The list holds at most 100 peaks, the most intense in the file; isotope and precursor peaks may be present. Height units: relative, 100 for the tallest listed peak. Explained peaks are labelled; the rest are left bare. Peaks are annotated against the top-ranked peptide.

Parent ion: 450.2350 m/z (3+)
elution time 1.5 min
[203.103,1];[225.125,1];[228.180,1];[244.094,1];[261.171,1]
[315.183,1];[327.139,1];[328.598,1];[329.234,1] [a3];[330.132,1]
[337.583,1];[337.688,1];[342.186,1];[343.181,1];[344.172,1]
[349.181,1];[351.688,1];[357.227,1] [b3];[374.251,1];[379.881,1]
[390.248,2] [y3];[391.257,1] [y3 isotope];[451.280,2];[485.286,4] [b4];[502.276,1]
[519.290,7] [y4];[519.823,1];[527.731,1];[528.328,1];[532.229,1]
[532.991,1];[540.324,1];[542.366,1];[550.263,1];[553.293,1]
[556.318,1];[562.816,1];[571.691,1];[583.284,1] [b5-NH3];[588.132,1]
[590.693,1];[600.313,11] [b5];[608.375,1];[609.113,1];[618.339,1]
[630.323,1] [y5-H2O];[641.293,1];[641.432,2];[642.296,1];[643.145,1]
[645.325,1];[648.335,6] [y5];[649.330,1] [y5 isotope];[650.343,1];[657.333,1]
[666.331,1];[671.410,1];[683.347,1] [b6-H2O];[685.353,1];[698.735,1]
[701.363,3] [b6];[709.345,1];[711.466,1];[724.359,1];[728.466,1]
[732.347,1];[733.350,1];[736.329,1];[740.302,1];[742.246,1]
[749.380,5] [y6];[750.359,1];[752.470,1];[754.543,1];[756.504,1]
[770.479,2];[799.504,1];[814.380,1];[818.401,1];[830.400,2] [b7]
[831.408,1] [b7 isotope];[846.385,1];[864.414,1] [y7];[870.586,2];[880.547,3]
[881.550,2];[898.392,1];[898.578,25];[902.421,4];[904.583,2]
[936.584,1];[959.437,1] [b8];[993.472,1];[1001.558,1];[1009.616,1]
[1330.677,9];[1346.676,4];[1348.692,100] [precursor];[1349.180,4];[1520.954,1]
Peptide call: RSLQDTEEKSR
Conf.: 0.99
Modified residues: none
Formula: C53H93N19O22
Monoisotopic mass: 1347.6743 Da
Error: +6.6 ppm
Share of listed intensity explained: 61%
From protein: Pro-glucagon (GCG, P01275)
Protein's organism: Homo sapiens
Observed mass: 1347.683 Da
Order not fixed by the main ion series: R1-L3, K9-R11

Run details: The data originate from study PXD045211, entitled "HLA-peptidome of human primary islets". The sample was obtained from Homo sapiens. The sample: material: pancreatic islets; clinical group: non-diabetic donor; treatment: none (untreated); extract: HLA class I-bound peptides (W6/32 immunoprecipitation). The peptides were measured without protease digestion. Instrument used: timsTOF SCP.